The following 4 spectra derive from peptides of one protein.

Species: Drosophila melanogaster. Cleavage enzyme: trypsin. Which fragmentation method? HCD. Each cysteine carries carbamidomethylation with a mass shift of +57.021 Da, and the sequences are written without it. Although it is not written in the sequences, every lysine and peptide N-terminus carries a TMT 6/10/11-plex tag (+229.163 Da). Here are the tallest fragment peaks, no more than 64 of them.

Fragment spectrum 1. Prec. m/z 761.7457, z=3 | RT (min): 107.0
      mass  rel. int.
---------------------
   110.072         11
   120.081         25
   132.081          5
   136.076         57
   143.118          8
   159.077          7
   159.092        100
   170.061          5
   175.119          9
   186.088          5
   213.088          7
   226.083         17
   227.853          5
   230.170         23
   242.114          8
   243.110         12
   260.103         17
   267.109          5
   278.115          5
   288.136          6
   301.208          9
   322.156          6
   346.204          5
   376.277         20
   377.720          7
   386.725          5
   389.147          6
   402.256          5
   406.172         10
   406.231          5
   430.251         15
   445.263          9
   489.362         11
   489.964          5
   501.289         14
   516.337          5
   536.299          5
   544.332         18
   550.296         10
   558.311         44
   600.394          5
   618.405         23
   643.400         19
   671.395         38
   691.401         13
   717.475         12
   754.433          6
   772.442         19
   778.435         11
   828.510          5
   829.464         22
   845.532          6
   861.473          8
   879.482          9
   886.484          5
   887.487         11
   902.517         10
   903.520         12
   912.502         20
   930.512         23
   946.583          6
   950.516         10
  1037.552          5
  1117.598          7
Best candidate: SQVFSTASDGQTQVEIK
Reliability: 99%
What each peak is: 120.081 imm(F) | 618.405 y3 | 230.170 cleaved tag | 376.277 y1 | 544.332 b3 | 691.401 b4 | 717.475 y4 | 778.435 b5 | 489.362 y2 | 950.516 b7 | 445.263 b2 | 879.482 b6 | 861.473 b6-H2O | 845.532 y5 | 946.583 y6 | 516.337 a3 | 828.510 y5-NH3 | 1037.552 b8 | 600.394 y3-H2O

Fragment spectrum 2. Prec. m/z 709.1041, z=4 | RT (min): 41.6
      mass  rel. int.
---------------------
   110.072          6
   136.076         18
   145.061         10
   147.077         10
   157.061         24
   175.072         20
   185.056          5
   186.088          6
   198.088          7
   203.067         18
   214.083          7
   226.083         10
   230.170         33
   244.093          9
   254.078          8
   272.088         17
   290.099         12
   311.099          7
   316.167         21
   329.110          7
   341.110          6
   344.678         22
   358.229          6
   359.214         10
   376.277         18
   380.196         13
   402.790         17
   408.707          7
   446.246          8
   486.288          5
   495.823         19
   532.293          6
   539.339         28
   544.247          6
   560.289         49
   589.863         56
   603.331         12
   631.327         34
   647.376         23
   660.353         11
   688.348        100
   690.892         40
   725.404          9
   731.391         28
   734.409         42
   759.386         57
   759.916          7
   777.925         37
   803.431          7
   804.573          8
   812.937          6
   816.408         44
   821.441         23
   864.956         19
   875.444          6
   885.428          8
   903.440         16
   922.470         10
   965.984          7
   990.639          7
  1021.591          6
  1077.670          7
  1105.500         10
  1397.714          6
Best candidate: ESNAGAGSSDSSSSSDTSGEAKK
Reliability: 99%
What each peak is: 688.348 b5 | 759.386 b6 | 589.863 y7^2 | 560.289 b3 | 816.408 b7 | 734.409 y10^2 | 690.892 y9^2 | 777.925 y11^2 | 631.327 b4 | 230.170 cleaved tag | 731.391 a6 | 539.339 y6^2 | 157.061 internal SS-H2O | 647.376 y8^2 | 821.441 y12^2 | 175.072 internal SS | 864.956 y13^2 | 495.823 y5^2 | 376.277 y1 | 203.067 internal SD | 272.088 internal SSD-H2O | 402.790 y3^2 | 903.440 b8 | 603.331 a4 | 290.099 internal SSD | 660.353 a5 | 1105.500 b10 | 147.077 internal SS-CO | 145.061 internal GS | 359.214 b1 | 922.470 y14^2 | 725.404 y10-H2O^2 | 885.428 b8-H2O | 446.246 b2 | 804.573 y3 | 990.639 y5 | 1077.670 y6 | 965.984 y15^2 | 875.444 a8 | 186.088 internal NA | 532.293 a3 | 185.056 internal SD-H2O

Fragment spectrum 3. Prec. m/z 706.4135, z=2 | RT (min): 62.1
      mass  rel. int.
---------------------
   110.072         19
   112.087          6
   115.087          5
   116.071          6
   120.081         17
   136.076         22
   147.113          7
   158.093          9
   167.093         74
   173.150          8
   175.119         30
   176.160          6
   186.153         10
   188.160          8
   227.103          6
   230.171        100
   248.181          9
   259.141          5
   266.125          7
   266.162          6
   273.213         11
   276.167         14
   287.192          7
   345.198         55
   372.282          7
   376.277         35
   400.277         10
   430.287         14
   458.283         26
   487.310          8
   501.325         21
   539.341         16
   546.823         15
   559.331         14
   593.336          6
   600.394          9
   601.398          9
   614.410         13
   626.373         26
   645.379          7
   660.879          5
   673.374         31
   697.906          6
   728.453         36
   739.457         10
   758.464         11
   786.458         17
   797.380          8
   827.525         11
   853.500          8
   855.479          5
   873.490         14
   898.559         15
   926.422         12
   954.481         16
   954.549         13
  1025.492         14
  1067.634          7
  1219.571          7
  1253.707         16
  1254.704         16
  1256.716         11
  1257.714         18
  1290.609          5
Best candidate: DITNLSYK
Reliability: 99%
What each peak is: 230.171 cleaved tag | 345.198 b1 | 376.277 y1 | 673.374 b4 | 626.373 y3 | 458.283 b2 | 136.076 imm(Y) | 786.458 b5 | 539.341 y2 | 430.287 a2 | 873.490 b6 | 559.331 b3 | 954.549 y6 | 758.464 a5 | 739.457 y4 | 853.500 y5 | 645.379 a4 | 1067.634 y7 | 697.906 parent-NH3^2 | 855.479 b6-H2O

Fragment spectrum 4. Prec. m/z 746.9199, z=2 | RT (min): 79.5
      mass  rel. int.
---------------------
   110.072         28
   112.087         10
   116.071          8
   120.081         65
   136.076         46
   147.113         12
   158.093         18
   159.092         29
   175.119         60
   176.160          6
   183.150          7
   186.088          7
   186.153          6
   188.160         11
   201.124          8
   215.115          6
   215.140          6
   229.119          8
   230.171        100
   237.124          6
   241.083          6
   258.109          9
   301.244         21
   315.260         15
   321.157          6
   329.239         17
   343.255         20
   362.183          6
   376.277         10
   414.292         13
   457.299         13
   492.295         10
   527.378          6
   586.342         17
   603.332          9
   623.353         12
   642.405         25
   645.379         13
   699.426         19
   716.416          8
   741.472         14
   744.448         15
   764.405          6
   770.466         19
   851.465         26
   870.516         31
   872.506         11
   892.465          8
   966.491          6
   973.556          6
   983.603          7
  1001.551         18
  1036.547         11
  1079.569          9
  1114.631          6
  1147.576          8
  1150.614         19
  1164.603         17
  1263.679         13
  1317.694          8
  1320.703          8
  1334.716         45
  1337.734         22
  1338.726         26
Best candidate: VQSTVQELFGR
Reliability: 99%
What each peak is: 230.171 cleaved tag | 120.081 imm(F) | 175.119 y1 | 301.244 a1 | 1001.551 b7 | 158.093 y1-NH3 | 329.239 b1 | 1164.603 y10 | 744.448 b5 | 457.299 b2 | 645.379 b4 | 1036.547 y9 | 872.506 b6 | 112.087 imm(R-NH3) | 492.295 y4 | 603.332 y5-H2O | 1147.576 y10-NH3 | 215.115 y2-NH3 | 1114.631 b8 | 973.556 a7 | 362.183 y3-NH3

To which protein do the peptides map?
Heat shock 70 kDa protein cognate 5 (Hsc70-5, P29845).

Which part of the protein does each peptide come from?
DITNLSYK (135-142), VQSTVQELFGR (395-405), SQVFSTASDGQTQVEIK (469-485), ESNAGAGSSDSSSSSDTSGEAKK (660-682).

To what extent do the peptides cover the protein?
59/686 residues (9%).